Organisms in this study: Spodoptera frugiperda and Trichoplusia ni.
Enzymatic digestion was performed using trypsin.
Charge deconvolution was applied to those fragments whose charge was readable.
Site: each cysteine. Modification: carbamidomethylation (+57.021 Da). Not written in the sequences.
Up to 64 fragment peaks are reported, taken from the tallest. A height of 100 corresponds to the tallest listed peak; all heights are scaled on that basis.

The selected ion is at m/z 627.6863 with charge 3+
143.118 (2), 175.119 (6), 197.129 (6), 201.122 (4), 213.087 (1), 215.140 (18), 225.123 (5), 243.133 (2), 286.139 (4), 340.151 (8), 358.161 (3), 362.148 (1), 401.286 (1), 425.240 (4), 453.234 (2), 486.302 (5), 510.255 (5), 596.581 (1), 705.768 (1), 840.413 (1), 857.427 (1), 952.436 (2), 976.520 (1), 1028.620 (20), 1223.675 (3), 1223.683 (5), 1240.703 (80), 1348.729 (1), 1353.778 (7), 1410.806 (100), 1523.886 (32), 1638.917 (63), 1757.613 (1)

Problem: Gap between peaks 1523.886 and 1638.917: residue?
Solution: The separation is 115.031, consistent with aspartate (D) at residue mass 115.027.

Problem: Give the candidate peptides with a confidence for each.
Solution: EIDIGIPDATGRLEILR
Chance of being right: 99%

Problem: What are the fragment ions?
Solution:
ion	m/z
y13	1410.806
y11	1240.703
y15	1638.917
y14	1523.886
y9	1028.620
a2	215.140
b3-H2O	340.151
y12	1353.778
y1	175.119
b2-H2O	225.123
b5-H2O	510.255
internal DIG	286.139
b3	358.161
y11-NH3	1223.675
b2	243.133
b4-H2O	453.234
y3	401.286
internal PD	213.087

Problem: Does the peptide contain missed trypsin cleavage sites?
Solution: The enzyme failed to cut after R12, giving a count of 1.

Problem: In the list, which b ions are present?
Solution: b2 and b3.

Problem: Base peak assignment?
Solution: The ion y13 gives the peak at m/z 1410.806; it corresponds to the last 13 residues (GIPDATGRLEILR), charge 1+.